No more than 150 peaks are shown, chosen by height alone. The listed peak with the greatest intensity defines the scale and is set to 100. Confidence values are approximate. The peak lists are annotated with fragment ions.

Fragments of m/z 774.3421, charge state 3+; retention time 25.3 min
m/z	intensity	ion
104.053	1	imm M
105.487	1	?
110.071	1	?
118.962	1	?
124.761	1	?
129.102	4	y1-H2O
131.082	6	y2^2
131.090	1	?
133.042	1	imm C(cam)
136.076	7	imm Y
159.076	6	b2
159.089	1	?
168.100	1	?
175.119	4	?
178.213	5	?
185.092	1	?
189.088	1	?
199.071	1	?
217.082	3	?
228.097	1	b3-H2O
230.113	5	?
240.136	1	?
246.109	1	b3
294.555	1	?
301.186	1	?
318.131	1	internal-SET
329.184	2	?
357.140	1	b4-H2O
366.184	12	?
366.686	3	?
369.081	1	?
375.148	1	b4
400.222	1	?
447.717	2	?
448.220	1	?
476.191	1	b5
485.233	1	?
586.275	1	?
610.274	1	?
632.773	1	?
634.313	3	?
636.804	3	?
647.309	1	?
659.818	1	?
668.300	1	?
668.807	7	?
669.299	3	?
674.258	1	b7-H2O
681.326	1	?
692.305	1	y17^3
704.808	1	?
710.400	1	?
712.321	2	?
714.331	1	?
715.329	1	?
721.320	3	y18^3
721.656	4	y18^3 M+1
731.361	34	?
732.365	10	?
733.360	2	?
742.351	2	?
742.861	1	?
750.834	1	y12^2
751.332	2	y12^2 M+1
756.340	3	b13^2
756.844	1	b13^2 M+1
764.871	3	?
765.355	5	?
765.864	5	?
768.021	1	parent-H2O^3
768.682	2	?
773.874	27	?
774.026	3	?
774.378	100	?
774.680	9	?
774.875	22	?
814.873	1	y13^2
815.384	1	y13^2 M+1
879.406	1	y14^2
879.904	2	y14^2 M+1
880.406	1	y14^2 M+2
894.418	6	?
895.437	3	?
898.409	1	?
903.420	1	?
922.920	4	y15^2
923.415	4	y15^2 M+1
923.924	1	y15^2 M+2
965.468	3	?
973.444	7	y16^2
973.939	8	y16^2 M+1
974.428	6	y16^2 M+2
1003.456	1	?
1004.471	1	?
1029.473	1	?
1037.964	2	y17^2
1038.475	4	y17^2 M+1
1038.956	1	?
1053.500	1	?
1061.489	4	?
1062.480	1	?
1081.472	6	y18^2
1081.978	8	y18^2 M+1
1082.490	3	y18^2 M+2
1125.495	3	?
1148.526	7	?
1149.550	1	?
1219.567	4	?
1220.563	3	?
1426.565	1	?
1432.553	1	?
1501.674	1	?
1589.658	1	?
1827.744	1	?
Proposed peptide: SASETSEKRPFMC[Carbamidomethyl]AYPGC[Carbamidomethyl]NK selected as M+1
Conf.: leaning, 80%
Precursor neutral mass: 2320.004 Da (M+1 peak)

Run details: Fragmentation by HCD; spectra measured on Orbitrap Fusion ETD. Material: synthetic peptides.